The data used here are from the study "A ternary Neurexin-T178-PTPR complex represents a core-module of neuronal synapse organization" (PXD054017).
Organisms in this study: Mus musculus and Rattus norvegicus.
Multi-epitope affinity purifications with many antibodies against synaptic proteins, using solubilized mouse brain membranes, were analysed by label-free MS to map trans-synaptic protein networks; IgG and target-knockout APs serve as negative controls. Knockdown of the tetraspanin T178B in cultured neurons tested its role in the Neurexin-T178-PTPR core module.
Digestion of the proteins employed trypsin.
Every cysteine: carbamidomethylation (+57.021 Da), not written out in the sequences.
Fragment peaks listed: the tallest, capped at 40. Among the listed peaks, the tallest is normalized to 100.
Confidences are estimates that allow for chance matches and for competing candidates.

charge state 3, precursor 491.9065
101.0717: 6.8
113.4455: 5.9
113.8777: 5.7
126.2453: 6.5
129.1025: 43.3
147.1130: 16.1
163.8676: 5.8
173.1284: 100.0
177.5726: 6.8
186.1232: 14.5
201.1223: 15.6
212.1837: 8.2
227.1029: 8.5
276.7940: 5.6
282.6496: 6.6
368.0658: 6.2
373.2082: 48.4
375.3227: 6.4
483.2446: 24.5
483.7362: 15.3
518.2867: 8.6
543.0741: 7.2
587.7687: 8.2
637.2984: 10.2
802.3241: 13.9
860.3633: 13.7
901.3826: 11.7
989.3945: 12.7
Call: TVVGKEEEGGDPEK (0.90)
Elemental formula: C61H100N16O26
Theoretical neutral mass: 1472.6995 Da
Precursor mass error: -1.2 ppm
Bonds covered: 5 of 13
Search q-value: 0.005
Precursor neutral mass: 1472.698 Da
Order not shown by the fragments: T1-V2, G4-E6, E7-D11, P12-E13
Annotation: 173.1284: a2+, 373.2082: y3+, 129.1025: y1-H2O+, 147.1130: y1+, 201.1223: b2+, 186.1232: int. GK, 860.3633: y8+, 637.2984: y12++, 227.1029: int. PE, 587.7687: y11++